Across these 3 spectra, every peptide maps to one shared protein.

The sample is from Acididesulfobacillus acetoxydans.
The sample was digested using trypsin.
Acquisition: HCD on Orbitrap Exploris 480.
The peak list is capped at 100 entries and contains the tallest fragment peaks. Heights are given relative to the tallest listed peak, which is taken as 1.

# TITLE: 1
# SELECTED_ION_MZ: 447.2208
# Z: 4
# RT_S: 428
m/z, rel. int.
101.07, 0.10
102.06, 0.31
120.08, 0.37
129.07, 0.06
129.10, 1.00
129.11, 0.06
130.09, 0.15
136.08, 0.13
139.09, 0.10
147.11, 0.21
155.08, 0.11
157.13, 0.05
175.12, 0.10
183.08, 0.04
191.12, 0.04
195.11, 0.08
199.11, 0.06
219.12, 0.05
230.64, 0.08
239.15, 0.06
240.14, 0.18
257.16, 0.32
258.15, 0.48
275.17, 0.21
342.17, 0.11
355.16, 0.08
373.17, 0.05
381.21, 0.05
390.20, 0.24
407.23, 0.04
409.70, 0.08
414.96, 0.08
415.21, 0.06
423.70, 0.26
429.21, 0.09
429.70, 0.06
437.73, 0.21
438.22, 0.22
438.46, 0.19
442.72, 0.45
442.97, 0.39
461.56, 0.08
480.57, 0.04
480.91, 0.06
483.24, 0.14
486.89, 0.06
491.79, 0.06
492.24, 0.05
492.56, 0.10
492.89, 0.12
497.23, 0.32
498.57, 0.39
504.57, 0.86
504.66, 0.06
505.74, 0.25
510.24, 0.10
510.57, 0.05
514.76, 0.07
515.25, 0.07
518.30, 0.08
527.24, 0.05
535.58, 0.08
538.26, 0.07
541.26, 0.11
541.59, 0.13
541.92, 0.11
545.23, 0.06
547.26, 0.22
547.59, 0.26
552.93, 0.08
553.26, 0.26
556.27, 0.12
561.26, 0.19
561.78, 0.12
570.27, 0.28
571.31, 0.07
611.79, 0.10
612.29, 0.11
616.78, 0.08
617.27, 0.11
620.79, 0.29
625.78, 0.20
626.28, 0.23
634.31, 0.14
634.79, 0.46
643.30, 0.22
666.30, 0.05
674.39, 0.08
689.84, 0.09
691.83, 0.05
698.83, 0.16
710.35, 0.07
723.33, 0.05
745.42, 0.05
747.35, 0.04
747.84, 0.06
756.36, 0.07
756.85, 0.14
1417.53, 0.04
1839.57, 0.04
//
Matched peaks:
- 147.11: y(1)
- 275.17: y(2)
- 390.20: y(3)
- 518.30: y(4)
- 414.96: y(13)^4
- 545.23: b(5)
- 570.27: b(9)^2
- 634.79: b(10)^2
- 698.83: b(11)^2
- 756.36: b(12)^2
- 504.57: b(12)^3
- 547.26: b(13)^3
- 129.10: y(1)-H2O
- 130.09: y(1)-NH3
- 257.16: y(2)-H2O
- 258.15: y(2)-NH3
- 373.17: y(3)-NH3
- 342.17: b(6)-H2O^2
- 423.70: b(7)-H2O^2
- 497.23: b(8)-H2O^2
- 561.26: b(9)-H2O^2
- 625.78: b(10)-H2O^2
- 626.28: b(10)-NH3^2
- 689.84: b(11)-H2O^2
- 747.35: b(12)-H2O^2
- 747.84: b(12)-NH3^2
- 102.06: a(1)
- 442.72: prec-H2O^4
- 442.97: prec-NH3^4
- 101.07: imm Q
- 120.08: imm F
- 129.11: imm R
- 136.08: imm Y
- 415.21: y(13)^4 M+1
Leading candidate: EGSRDRYFQEKDQK (prob. 0.99)

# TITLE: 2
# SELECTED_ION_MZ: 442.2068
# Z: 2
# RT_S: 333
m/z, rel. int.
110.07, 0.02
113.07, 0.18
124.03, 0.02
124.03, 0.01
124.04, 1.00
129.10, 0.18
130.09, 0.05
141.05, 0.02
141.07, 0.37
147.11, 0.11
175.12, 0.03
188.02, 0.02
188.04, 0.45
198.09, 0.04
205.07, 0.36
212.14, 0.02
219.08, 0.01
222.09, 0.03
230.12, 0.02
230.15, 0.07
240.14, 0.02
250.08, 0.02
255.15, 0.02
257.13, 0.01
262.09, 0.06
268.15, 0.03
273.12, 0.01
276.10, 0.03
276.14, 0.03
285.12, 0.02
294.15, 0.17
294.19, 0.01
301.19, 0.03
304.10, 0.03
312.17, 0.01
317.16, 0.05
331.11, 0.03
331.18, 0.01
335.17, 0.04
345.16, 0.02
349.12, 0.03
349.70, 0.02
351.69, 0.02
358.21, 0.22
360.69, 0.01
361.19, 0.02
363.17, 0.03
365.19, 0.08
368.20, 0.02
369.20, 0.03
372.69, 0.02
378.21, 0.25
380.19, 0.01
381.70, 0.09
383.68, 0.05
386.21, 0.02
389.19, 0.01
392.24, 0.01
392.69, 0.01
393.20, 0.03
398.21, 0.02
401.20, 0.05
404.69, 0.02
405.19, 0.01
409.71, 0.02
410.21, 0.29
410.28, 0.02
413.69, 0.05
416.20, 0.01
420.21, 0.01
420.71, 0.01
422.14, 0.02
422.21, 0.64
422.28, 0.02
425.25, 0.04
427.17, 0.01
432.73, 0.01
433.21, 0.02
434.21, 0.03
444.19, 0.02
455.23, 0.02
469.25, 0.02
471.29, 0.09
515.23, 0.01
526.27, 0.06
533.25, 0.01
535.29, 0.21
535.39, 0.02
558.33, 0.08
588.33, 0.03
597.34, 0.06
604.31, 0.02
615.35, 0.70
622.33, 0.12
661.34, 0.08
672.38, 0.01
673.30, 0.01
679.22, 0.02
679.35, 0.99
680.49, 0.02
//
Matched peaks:
- 147.11: y(1)
- 294.15: y(2)
- 365.19: y(3)
- 422.21: y(4)
- 535.29: y(5)
- 268.15: y(5)^2
- 622.33: y(6)
- 679.35: y(7)
- 413.69: y(8)^2
- 205.07: b(2)
- 262.09: b(3)
- 349.12: b(4)
- 129.10: y(1)-H2O
- 130.09: y(1)-NH3
- 230.15: y(2)-CH4SO
- 276.14: y(2)-H2O
- 301.19: y(3)-CH4SO
- 358.21: y(4)-CH4SO
- 405.19: y(4)-NH3
- 471.29: y(5)-CH4SO
- 558.33: y(6)-CH4SO
- 604.31: y(6)-H2O
- 615.35: y(7)-CH4SO
- 661.34: y(7)-H2O
- 381.70: y(8)-CH4SO^2
- 404.69: y(8)-H2O^2
- 141.07: b(2)-CH4SO
- 198.09: b(3)-CH4SO
- 285.12: b(4)-CH4SO
- 331.11: b(4)-H2O
- 398.21: b(5)-CH4SO
- 444.19: b(5)-H2O
- 455.23: b(6)-CH4SO
- 526.27: b(7)-CH4SO
- 673.30: b(8)-CH4SO
- 410.21: prec-CH4SO^2
- 276.10: internal GAM[+15.9949]
- 389.19: internal IGAM[+15.9949]
Leading candidate: GM[+15.9949]GSIGAM[+15.9949]K (prob. 0.99)

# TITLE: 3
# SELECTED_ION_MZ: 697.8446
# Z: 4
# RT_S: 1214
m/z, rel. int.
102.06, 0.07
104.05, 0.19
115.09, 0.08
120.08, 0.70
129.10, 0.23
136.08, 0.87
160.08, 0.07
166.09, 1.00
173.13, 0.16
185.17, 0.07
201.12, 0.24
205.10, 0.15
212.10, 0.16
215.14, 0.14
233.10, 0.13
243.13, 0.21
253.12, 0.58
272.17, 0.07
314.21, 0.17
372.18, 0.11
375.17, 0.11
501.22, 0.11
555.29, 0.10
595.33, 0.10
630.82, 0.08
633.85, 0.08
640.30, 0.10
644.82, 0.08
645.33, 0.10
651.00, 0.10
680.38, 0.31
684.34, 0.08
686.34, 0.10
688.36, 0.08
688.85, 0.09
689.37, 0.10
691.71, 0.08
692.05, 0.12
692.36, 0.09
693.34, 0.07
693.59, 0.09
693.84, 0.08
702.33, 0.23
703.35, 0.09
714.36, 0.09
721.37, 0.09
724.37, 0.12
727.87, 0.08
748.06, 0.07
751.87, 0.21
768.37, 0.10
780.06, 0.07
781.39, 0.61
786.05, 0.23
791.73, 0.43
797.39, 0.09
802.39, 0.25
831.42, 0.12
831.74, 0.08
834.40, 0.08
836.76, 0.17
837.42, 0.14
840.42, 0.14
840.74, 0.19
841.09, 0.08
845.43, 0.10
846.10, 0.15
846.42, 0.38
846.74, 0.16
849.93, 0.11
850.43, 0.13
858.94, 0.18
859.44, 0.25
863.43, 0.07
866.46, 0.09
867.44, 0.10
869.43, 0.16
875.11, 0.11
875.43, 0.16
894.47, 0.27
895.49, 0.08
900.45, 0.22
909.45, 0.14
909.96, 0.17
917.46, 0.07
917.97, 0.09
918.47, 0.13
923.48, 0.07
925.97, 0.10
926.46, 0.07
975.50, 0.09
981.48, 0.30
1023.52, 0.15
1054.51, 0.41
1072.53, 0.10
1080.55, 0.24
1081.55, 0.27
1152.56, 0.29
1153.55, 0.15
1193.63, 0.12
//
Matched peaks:
- 166.09: y(1)
- 253.12: y(2)
- 233.10: b(2)
- 375.17: b(4)
- 917.46: b(9)
- 1054.51: b(10)
- 644.82: b(12)^2
- 702.33: b(13)^2
- 751.87: b(14)^2
- 802.39: b(15)^2
- 858.94: b(16)^2
- 909.45: b(17)^2
- 692.36: b(19)^3
- 1081.55: b(20)^2
- 721.37: b(20)^3
- 791.73: b(22)^3
- 849.93: b(16)-H2O^2
- 850.43: b(16)-NH3^2
- 900.45: b(17)-H2O^2
- 1072.53: b(20)-H2O^2
- 205.10: a(2)
- 693.34: prec-H2O^4
- 693.59: prec-NH3^4
- 173.13: internal VT-CO
- 201.12: internal VT
- 212.10: internal PN
- 215.14: internal TI
- 314.21: internal VTI
- 102.06: imm E
- 104.05: imm M
- 120.08: imm F
- 136.08: imm Y
- 645.33: b(12)^2 M+1
- 693.84: prec-NH3^4 M+1
- 859.44: b(16)^2 M+1
Leading candidate: MTAAGLRESHPHDVTITKESPNYSF (prob. 0.99)
Likely interfering peptide: IEEELGESAVYR/2 at m/z 697.85, with b(2) 243.13, b(3) 372.18, b(4) 501.22, y(5) 595.33, y(6) 724.37, y(7) 781.39, y(8) 894.47, y(9) 1023.52, y(10) 1152.56

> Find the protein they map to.
Inosine-5'-monophosphate dehydrogenase (guaB, A0A8S0VY11).

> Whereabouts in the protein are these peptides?
GMGSIGAMK (386-394), EGSRDRYFQEKDQK (395-408), MTAAGLRESHPHDVTITKESPNYSF (459-483).

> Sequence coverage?
They account for 48 of the protein's 483 residues (10%).